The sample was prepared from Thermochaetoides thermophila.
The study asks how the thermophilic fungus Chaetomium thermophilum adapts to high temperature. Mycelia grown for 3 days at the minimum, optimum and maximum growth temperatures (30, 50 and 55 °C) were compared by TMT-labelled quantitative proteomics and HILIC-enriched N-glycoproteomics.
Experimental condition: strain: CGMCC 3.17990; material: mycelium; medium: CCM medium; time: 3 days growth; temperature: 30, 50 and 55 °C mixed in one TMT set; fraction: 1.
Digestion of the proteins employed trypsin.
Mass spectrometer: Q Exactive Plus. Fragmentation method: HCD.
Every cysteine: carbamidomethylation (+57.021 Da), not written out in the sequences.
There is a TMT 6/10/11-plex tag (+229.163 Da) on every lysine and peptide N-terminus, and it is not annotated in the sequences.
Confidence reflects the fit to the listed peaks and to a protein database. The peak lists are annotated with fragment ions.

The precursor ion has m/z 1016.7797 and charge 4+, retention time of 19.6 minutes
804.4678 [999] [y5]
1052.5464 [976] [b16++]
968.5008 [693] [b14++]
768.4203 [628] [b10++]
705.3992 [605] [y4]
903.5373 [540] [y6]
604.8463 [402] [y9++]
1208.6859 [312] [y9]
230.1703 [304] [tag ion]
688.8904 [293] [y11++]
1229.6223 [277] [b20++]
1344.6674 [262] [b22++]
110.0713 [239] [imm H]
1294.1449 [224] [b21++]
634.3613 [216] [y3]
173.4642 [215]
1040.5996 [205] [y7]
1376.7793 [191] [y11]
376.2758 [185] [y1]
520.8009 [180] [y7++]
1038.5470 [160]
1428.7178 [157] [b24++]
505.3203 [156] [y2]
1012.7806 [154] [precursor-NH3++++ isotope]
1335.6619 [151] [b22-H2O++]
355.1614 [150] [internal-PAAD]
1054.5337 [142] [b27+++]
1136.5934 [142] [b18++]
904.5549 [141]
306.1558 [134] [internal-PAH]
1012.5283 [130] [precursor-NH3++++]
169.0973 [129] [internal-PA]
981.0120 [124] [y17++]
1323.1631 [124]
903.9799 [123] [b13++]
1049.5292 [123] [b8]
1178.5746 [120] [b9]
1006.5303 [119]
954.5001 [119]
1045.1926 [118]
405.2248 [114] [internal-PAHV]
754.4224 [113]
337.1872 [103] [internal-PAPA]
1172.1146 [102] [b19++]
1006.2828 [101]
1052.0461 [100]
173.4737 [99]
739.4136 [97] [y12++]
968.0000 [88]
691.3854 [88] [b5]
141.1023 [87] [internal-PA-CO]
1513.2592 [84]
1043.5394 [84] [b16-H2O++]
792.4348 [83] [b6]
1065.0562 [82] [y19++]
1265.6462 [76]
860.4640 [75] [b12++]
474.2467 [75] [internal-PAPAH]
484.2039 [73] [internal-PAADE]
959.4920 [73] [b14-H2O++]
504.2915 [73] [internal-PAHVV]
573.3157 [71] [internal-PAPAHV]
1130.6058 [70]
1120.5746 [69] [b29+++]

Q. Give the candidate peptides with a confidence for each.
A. SATTTTQEEKPSSEPAPAADETPAPAHVVAEEK
Probability correct: 99%